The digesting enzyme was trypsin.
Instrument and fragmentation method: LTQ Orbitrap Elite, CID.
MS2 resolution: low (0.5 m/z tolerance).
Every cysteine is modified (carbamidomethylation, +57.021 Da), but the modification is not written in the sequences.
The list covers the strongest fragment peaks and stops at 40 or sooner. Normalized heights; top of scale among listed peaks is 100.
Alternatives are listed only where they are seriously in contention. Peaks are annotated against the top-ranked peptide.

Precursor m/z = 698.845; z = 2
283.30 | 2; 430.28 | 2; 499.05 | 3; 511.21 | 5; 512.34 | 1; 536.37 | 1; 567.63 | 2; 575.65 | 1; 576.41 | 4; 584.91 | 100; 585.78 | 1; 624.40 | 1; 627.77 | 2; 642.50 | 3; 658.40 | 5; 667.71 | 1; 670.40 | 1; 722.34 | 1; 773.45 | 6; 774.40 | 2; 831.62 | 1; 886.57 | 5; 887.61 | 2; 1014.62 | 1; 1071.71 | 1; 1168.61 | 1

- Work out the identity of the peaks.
  y3 = 430.28, y5 = 658.40, y6 = 773.45, y7 = 886.57, y10 2+ = 584.91, y11 2+ = 642.50, b5 = 511.21, b6 = 624.40, y8-H2O 2+ = 499.05, b5 iso1 = 512.34, y6 iso1 = 774.40, y7 iso1 = 887.61

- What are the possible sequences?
    LDPGQLDNNPWK	99%

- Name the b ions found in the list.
  b5 and b6.

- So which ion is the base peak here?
  The peak at m/z 584.91 is the ion y10 2+, which here means the last 10 residues (PGQLDNNPWK), charge 2+.